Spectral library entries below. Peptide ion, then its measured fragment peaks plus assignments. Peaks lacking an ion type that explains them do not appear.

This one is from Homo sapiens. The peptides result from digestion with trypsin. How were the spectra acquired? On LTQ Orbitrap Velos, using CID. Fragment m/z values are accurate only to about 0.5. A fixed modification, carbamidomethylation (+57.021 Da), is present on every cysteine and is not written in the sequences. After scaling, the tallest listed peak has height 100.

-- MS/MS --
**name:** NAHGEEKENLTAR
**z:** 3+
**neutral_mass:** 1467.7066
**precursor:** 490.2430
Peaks
246.10   4 y2; 305.11   7 b3-H2O; 323.03   3 b3;
347.06   17 y3; 416.19   4 y7^2; 428.64   100 y11^3;
452.31   10 y12^3; 460.23   11 y4; 461.22   3 y4 M+1;
509.29   4 b5; 545.37   3 y9^2; 573.99   69 y10^2;
642.48   28 y11^2; 703.38   10 y6; 704.36   3 y6 M+1
Confidence: very strong